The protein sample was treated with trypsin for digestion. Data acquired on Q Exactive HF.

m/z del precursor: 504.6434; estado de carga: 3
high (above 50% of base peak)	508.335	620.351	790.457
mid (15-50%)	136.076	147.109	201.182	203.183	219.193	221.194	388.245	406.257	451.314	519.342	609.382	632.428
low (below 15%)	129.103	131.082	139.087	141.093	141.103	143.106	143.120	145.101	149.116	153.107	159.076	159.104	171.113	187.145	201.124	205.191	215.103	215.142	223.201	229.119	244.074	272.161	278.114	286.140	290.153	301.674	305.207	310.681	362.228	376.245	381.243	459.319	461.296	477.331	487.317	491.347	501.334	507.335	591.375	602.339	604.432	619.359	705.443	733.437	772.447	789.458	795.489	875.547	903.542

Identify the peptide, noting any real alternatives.
(+304.21)-TVDLGLTGK(+304.21) - confident, 99%

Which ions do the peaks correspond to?
  620.351 b3
  790.457 b5
  508.335 y2
  406.257 b1
  609.382 y3
  451.314 y1
  733.437 b4
  487.317 b2-H2O
  602.339 b3-H2O
  772.447 b5-H2O
  131.082 int(TG-CO)
  171.113 int(LG)
  286.140 int(DLG)
  705.443 y4-NH3
  215.103 int(VD)
  229.119 int(DL)
  272.161 int(GLT)
  875.547 y6-NH3
  477.331 a2
  903.542 b6
  159.076 int(TG)
  591.375 y3-H2O
  381.243 y5-H2O++

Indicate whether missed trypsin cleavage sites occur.
Missed sites: 0.